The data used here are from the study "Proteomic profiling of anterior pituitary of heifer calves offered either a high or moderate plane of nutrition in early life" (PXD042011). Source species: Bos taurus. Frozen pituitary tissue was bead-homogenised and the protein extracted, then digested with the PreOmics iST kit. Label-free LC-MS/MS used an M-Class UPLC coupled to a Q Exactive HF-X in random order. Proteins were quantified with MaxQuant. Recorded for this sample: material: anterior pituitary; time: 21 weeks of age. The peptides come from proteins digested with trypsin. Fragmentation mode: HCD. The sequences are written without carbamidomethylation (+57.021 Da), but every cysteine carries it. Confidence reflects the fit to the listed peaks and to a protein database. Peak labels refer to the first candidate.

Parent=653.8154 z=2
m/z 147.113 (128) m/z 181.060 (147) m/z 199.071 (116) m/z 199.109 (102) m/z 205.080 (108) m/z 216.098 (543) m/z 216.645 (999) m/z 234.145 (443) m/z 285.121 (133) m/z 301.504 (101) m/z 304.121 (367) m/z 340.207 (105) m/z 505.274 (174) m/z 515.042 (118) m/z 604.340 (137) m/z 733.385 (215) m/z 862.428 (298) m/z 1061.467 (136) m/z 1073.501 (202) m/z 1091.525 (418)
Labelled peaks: 147.113 (y1) | 199.071 (b2-NH3) | 216.098 (b2) | 234.145 (y2) | 505.274 (y4) | 604.340 (y5) | 733.385 (y6) | 862.428 (y7) | 1091.525 (y9)
Peptide: SQTQEEVRDSK [very strong]
PTMs: none
Chemical formula: C51H87N17O23
Monoisotopic mass: 1305.6161 Da
Precursor mass error: +0.1 ppm
Cleavages seen: 7 of 10
Peptide ends: one end was not made by the enzyme